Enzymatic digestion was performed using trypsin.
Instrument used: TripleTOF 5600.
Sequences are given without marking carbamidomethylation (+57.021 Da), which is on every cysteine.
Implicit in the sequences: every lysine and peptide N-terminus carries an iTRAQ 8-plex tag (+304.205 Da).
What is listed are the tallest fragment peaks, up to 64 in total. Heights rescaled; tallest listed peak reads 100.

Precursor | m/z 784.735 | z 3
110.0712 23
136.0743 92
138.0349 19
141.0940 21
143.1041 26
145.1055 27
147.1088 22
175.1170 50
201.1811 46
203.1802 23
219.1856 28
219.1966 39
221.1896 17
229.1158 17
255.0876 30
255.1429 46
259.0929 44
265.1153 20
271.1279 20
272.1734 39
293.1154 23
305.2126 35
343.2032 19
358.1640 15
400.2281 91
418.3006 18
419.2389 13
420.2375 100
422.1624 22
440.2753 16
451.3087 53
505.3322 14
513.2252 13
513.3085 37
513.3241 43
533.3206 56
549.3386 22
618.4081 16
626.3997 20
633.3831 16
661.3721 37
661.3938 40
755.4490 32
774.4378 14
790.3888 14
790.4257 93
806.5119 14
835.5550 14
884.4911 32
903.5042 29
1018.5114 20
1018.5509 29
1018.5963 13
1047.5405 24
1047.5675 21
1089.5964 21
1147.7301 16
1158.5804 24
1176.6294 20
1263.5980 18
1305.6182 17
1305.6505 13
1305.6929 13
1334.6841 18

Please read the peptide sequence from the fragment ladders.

The precursor's neutral mass is 2351.183 Da, given m/z 784.735 and charge 3+.

y ladder as read from the C-terminus, with water plus a proton (19.018) as the base:
y1 175.1170: +156.0992 = R
y2 272.1734: +97.0564 = P
y3 343.2032: +71.0298 = A
y4 400.2281: +57.0249 = G
y5 513.3085: +113.0804 = L/I
y6 626.3997: +113.0912 = L/I
y7 755.4490: +129.0493 = E
y8 884.4911: +129.0421 = E
y9 1047.5405: +163.0494 = Y
y11 1263.5980: +216.0575 = a gap, perhaps D + T, or E + S
How far from the last y ion to MH+? 1088.59 = a gap (residues unknown)

b series, reading in from the N-terminus, initial value a proton (1.007):
b1 420.2375: +419.2302 = D with the terminal +304.21
b2 533.3206: +113.0831 = L/I
b3 661.3721: +128.0515 = Q
b4 790.4257: +129.0536 = E
b5 903.5042: +113.0785 = L/I
b6 1018.5509: +115.0467 = D
b 1305.6505: +287.0996 = a gap (residues unknown)

Given the precursor mass, the b ion at 1018.5509 and the y ion at 1263.5980 break bonds that are 71.05 apart: A

Combined: DLQELDA<216.0575>YEELLGAPR. These steps give only the mass of each gap. Each L may be isoleucine.

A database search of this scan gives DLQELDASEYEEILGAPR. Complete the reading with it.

SE weighs 216.075, for the gap of 216.0575.
Calculated mass 2351.180 Da; observed 2351.183 Da.

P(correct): 99%
Fragment assignments: 420.2375 -> b1, 790.4257 -> b4, 136.0743 -> Y immonium, 400.2281 -> y4, 533.3206 -> b2, 175.1170 -> y1, 255.1429 -> y2-NH3, 259.0929 -> internal EE, 272.1734 -> y2, 513.3085 -> y5, 661.3721 -> b3, 305.2126 -> whole tag, 884.4911 -> y8, 755.4490 -> y7, 1018.5509 -> b6, 903.5042 -> b5, 1047.5405 -> y9, 1158.5804 -> b8-H2O, 626.3997 -> y6, 343.2032 -> y3, 1263.5980 -> y11, 1334.6841 -> y12, 229.1158 -> internal LD, 633.3831 -> a3, 505.3322 -> a2, 1305.6505 -> b9